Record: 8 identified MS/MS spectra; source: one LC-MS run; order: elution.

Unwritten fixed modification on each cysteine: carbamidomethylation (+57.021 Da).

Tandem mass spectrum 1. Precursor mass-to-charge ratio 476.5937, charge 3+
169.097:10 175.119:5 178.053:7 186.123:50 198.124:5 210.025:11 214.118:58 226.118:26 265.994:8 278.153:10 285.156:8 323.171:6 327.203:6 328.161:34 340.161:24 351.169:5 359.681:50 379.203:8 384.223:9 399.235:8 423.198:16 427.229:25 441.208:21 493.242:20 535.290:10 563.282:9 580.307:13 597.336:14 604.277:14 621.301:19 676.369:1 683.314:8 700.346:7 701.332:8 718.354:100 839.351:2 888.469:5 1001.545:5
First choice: NVNVIGIPQNTMK 0.99
Modified residues: none
Calculated monoisotopic mass: 1426.7602 Da
Cleavages seen: 9 of 12
Residues the ladder does not order: N1-V2, I5-G6, M12-K13
Fragment annotation: 186.123 = a2, 198.124 = internal-PQ-CO, 214.118 = b2, 226.118 = internal-PQ, 278.153 = y2, 327.203 = internal-NVI, 328.161 = b3, 340.161 = internal-PQN, 351.169 = y6-NH3++, 359.681 = y6++, 379.203 = y3, 384.223 = internal-NVIG, 399.235 = a4, 427.229 = b4, 441.208 = internal-PQNT, 493.242 = y4, 580.307 = b6-NH3, 597.336 = b6, 604.277 = y5-NH3, 621.301 = y5, 700.346 = y6-H2O, 701.332 = y6-NH3, 718.354 = y6, 1001.545 = y9

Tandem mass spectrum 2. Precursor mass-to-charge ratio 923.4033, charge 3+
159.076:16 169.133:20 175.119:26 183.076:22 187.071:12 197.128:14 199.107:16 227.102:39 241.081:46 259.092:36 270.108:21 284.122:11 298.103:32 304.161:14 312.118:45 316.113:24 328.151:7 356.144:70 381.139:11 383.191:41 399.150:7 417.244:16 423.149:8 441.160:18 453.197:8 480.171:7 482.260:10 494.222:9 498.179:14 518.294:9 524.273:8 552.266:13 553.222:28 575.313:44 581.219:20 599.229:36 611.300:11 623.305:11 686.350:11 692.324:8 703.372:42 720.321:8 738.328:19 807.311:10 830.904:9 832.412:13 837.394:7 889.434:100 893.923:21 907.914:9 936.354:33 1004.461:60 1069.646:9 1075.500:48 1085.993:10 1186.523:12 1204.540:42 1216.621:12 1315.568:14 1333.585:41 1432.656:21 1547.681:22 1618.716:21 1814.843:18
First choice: (pyro)-QAEEGTPEEPVADVEEADGEQGTLER 0.99
Modified residues: cyclisation to pyroglutamate on the N-terminus
Calculated monoisotopic mass: 2767.1944 Da
Cleavages seen: 21 of 25
Residues the ladder does not order: Q1-A2, P7-E9, P10-V11
Fragment annotation: 159.076 = internal-GT, 169.133 = internal-PV-CO, 175.119 = y1, 183.076 = b2, 187.071 = internal-EG, 197.128 = internal-PV, 199.107 = internal-TP, 227.102 = internal-PE, 241.081 = internal-EE-H2O, 259.092 = internal-EE, 284.122 = a3, 298.103 = internal-EEG-H2O, 304.161 = y2, 312.118 = b3, 316.113 = internal-EEG, 328.151 = internal-TPE, 356.144 = internal-PEE, 383.191 = internal-PVAD, 417.244 = y3, 423.149 = b4-H2O, 441.160 = b4, 453.197 = internal-PEEP, 480.171 = b5-H2O, 482.260 = internal-PVADV, 494.222 = y9-NH3++, 498.179 = b5, 518.294 = y4, 552.266 = internal-PEEPV, 575.313 = y5, 581.219 = b6-H2O, 599.229 = b6, 611.300 = internal-PVADVE, 623.305 = internal-PEEPVA, 686.350 = y6-NH3, 703.372 = y6, 807.311 = b8-H2O, 832.412 = y7, 889.434 = y8, 907.914 = y17++, 936.354 = b9-H2O, 1004.461 = y9, 1075.500 = y10, 1186.523 = y11-H2O, 1204.540 = y11, 1315.568 = y12-H2O, 1333.585 = y12, 1432.656 = y13, 1547.681 = y14, 1618.716 = y15, 1814.843 = y17

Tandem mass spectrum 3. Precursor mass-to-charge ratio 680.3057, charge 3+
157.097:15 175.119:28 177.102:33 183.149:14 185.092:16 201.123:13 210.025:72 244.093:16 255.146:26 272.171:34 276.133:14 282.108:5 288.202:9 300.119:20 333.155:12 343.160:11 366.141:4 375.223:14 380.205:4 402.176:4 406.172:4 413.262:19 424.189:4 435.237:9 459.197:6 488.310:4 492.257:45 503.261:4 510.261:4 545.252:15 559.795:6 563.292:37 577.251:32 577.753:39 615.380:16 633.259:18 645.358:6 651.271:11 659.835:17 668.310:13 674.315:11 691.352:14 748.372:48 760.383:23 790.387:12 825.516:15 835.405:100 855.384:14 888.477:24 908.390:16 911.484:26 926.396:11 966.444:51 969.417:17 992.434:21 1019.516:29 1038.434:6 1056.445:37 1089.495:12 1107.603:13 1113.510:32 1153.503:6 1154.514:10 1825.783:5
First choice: QGFSGSSFQFMSGQAGYPR 0.99
Modified residues: none
Calculated monoisotopic mass: 2037.9003 Da
Cleavages seen: 12 of 18
Residues the ladder does not order: Q1-F3, S4-S7, F8-Q9
Fragment annotation: 175.119 = y1, 255.146 = y2-NH3, 272.171 = y2, 276.133 = internal-FQ, 333.155 = b3, 402.176 = b4-H2O, 435.237 = y3, 459.197 = b5-H2O, 492.257 = y4, 563.292 = y5, 633.259 = b7-H2O, 651.271 = b7, 691.352 = y6, 748.372 = y7, 835.405 = y8, 908.390 = b9-H2O, 926.396 = b9, 966.444 = y9, 1056.445 = b10-NH3, 1113.510 = y10

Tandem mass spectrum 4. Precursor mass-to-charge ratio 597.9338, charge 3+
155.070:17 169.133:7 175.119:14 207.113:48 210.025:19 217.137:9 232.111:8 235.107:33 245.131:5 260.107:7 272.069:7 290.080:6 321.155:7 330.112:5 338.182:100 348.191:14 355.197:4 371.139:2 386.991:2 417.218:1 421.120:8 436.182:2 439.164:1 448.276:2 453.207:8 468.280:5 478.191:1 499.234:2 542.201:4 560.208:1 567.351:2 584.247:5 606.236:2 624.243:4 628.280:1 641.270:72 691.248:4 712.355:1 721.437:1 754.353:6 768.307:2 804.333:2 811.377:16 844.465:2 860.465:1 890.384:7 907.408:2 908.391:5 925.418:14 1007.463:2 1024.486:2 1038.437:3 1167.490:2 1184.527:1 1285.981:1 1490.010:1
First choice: AYLMECVNGIGMDYR 0.99
Modified residues: only the fixed ones
Calculated monoisotopic mass: 1790.7790 Da
Cleavages seen: 12 of 14
Residues the ladder does not order: A1-Y2, M4-E5
Fragment annotation: 175.119 = y1, 207.113 = a2, 217.137 = internal-LM-CO, 232.111 = internal-CV-CO, 235.107 = b2, 245.131 = internal-LM, 260.107 = internal-CV, 272.069 = internal-EC-H2O, 290.080 = internal-EC, 321.155 = y2-NH3, 338.182 = y2, 348.191 = b3, 421.120 = internal-MEC, 436.182 = y3-NH3, 453.207 = y3, 584.247 = y4, 624.243 = y5-NH3, 641.270 = y5, 754.353 = y6, 768.307 = b6, 811.377 = y7, 907.408 = y8-H2O, 908.391 = y8-NH3, 925.418 = y8, 1007.463 = y9-NH3, 1024.486 = y9, 1038.437 = b9, 1167.490 = y10-NH3, 1184.527 = y10

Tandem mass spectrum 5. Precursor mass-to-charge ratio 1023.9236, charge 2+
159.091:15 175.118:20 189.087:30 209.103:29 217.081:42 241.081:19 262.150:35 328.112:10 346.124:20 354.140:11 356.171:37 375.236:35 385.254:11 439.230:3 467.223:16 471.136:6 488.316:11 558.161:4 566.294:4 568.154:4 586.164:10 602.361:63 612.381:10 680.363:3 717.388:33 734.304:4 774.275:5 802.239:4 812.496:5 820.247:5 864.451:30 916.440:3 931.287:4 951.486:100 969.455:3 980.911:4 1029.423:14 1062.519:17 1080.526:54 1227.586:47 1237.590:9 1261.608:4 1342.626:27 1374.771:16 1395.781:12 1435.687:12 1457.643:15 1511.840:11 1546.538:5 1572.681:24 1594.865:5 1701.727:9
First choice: SEEEDDDFESFDNIISR 0.99
Modified residues: none
Calculated monoisotopic mass: 2045.8338 Da
Cleavages seen: 15 of 16
Residues the ladder does not order: S1-E2
Fragment annotation: 175.118 = y1, 189.087 = a2, 217.081 = b2, 262.150 = y2, 328.112 = b3-H2O, 346.124 = b3, 375.236 = y3, 488.316 = y4, 602.361 = y5, 717.388 = y6, 802.239 = b7-H2O, 820.247 = b7, 864.451 = y7, 951.486 = y8, 1062.519 = y9-H2O, 1080.526 = y9, 1227.586 = y10, 1342.626 = y11, 1457.643 = y12, 1572.681 = y13, 1701.727 = y14

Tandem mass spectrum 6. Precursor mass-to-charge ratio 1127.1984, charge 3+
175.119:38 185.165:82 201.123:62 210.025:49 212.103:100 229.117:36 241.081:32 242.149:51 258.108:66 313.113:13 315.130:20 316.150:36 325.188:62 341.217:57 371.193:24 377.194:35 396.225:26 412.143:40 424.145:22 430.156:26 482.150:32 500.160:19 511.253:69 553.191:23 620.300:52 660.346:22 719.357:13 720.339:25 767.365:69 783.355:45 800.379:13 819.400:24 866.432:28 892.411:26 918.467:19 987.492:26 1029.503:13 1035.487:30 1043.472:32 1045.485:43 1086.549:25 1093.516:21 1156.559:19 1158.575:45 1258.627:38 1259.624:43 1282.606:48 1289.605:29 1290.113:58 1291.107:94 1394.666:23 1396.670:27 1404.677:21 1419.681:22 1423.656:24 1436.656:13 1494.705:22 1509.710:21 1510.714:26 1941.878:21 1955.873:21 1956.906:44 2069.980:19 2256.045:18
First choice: VLQEGDSAPNIADLSTEENHTLYVFGWM(ox)AR 0.85; alternatively something else 0.15
Modified residues: oxidation on M28
Calculated monoisotopic mass: 3378.5827 Da
Cleavages seen: 12 of 29
Residues the ladder does not order: V1-Q3, E4-A8, P9-I11, A12-D13, T16-N19, Y23-V24, F25-A29
Fragment annotation: 175.119 = y1, 185.165 = a2, 315.130 = internal-QEG, 316.150 = internal-DLS, 325.188 = internal-PNI, 341.217 = b3, 371.193 = internal-LQE, 396.225 = internal-APNI, 430.156 = internal-QEGD, 511.253 = internal-PNIAD, 719.357 = y6-CH4SO, 783.355 = y6, 800.379 = b8, 1035.487 = y17++, 1045.485 = y8, 1158.575 = y9, 1259.624 = y10, 1290.113 = b24-H2O++, 1396.670 = y11, 1510.714 = b15, 1956.906 = y16, 2069.980 = y17, 2256.045 = y19

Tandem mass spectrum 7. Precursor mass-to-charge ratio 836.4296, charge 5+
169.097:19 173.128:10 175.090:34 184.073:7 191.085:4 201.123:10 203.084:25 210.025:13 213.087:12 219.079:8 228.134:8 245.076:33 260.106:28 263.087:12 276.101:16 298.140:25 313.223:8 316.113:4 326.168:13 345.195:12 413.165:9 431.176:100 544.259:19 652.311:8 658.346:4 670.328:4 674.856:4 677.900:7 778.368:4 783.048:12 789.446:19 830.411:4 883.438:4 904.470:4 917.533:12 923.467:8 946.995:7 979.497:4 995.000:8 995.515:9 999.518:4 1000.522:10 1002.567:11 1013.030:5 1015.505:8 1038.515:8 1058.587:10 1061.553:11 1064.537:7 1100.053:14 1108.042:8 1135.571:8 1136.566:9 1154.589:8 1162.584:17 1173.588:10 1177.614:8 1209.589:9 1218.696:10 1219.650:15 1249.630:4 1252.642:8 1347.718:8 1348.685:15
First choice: M(ox)AGLGLYGHYVRPHVGTYLDEAITSIKGYLDKVLPAED 0.90
Modified residues: oxidation on M1
Calculated monoisotopic mass: 4177.1194 Da
Cleavages seen: 11 of 37
Residues the ladder does not order: M1-A2, L4-Y18, L19-E21, A22-I26, K27-G28, L30-D31, K32-V33, P35-A36, E37-D38
Fragment annotation: 191.085 = a2, 219.079 = b2, 228.134 = internal-GLG, 245.076 = y2-H2O, 263.087 = y2, 276.101 = b3, 298.140 = internal-PAE, 316.113 = y3-H2O, 413.165 = y4-H2O, 431.176 = y4, 544.259 = y5, 904.470 = b17-H2O++, 995.000 = b18++, 999.518 = y9, 1100.053 = b20-H2O++, 1136.566 = b31+++, 1162.584 = y10, 1173.588 = b21++, 1347.718 = y12

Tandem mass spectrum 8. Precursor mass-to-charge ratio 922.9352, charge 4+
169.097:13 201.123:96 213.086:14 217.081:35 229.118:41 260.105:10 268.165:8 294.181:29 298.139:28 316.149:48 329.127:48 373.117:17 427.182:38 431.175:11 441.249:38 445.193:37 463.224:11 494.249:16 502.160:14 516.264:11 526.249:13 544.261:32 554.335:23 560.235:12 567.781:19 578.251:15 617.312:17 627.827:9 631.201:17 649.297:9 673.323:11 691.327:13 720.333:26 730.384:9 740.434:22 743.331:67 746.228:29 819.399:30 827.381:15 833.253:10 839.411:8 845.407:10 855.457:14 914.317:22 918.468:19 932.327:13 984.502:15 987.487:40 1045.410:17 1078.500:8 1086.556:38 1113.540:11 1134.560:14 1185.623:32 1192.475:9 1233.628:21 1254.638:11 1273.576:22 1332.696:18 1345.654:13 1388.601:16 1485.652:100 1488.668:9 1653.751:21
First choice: DISEVFPGIPDHLDAAVVCPAPDCEEDSVIFFK 0.99
Modified residues: only the fixed ones
Calculated monoisotopic mass: 3687.7113 Da
Cleavages seen: 18 of 32
Residues the ladder does not order: D1-I2, P7-G8, I9-A16, V17-C19, P20-A21, S28-V29, F32-K33
Fragment annotation: 169.097 = internal-PA, 201.123 = a2, 213.086 = internal-PD, 217.081 = internal-SE, 229.118 = b2, 260.105 = internal-VC, 268.165 = internal-PGI, 294.181 = y2, 298.139 = b3-H2O, 316.149 = b3, 329.127 = internal-CPA, 373.117 = internal-PDC, 427.182 = b4-H2O, 431.175 = internal-EDSV, 441.249 = y3, 445.193 = b4, 502.160 = internal-PDCE, 516.264 = a5, 526.249 = b5-H2O, 544.261 = b5, 554.335 = y4, 631.201 = internal-PDCEE, 649.297 = internal-PDHLDA, 673.323 = b6-H2O, 691.327 = b6, 740.434 = y6, 743.331 = y12++, 746.228 = internal-PDCEED, 827.381 = y14++, 839.411 = b16++, 845.407 = b8, 855.457 = y7, 984.502 = y8, 1113.540 = y9, 1273.576 = y10, 1388.601 = y11, 1485.652 = y12, 1653.751 = y14

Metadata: The sample comes from Salmo salar. The sample: material: blood plasma. The digesting enzyme was trypsin. Data were collected on Q Exactive.